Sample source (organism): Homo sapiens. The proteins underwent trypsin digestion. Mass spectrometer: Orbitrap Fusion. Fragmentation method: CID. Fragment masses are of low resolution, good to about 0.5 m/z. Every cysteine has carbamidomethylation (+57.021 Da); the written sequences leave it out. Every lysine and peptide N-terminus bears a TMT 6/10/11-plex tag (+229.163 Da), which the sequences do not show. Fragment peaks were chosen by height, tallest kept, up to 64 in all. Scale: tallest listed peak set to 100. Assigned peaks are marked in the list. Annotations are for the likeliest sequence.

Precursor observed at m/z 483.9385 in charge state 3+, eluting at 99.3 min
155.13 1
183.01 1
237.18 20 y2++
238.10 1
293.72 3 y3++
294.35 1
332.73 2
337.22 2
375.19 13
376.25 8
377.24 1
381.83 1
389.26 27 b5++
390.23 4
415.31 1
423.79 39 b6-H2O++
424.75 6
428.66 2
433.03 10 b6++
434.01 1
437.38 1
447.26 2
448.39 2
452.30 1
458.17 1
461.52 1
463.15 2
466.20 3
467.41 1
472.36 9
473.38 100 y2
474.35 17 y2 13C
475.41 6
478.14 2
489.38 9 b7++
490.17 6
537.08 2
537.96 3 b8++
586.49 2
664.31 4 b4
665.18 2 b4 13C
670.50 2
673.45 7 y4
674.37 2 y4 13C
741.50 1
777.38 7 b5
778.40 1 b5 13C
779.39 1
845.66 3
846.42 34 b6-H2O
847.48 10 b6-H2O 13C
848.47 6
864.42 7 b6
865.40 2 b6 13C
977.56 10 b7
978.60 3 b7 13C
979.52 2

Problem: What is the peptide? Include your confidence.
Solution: {"GDM[Oxidation]DISLPK": "99%"}

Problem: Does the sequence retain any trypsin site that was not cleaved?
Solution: No missed cleavages.